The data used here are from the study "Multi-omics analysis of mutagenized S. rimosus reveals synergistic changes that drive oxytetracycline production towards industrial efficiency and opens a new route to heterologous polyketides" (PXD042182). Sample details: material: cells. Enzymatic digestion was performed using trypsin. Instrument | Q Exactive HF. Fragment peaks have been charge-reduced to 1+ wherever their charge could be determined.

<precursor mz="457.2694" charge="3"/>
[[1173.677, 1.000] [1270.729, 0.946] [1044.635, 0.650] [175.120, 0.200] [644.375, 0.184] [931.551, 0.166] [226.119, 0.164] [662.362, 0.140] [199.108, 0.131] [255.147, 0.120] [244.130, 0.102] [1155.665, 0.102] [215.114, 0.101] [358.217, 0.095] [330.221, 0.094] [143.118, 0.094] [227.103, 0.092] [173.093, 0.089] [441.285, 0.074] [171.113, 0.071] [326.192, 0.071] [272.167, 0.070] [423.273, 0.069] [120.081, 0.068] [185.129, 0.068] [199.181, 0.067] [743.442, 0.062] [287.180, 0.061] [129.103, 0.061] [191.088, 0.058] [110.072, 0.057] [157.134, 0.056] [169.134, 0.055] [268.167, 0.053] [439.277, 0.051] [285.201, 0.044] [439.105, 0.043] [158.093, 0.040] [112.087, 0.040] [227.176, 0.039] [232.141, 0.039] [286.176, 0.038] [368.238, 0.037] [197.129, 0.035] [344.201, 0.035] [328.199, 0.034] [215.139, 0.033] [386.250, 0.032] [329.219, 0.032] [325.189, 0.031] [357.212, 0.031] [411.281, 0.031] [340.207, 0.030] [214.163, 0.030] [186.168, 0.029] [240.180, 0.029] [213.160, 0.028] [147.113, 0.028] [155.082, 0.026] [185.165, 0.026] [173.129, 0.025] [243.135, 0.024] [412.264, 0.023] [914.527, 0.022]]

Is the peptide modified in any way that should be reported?
No, nothing to report.

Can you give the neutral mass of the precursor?
1368.786 Da = 3 × (m/z − 1.00728).

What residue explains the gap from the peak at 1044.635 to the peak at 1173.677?
Gap of 129.042 observed, consistent with residue mass 129.043 for glutamate (E).

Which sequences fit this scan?
#1 VPELLRPYLGGR (98%)

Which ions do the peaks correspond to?
175.120,y1 +R
232.141,y2 +G
662.362,y6
931.551,y8 +LR
1044.635,y9 +L
1173.677,y10 +E
1270.729,y11 +P
197.129,b2 +VP
158.093,y1-17
215.114,y2-17
914.527,y8-17
1155.665,y10-18
169.134,a2
143.118,internal LG-28
171.113,internal LG
199.108,internal PE-28
199.181,internal LL-28
215.139,internal EL-28
227.103,internal PE
227.176,internal LL
243.135,internal EL
112.087,imm R-17

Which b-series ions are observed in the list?
b2.

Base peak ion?
That's y10 at m/z 1173.677, in other words the last 10 residues (ELLRPYLGGR), charge 1+.

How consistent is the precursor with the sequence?
Theoretical m/z = 457.2699, thus error = -1.0 ppm.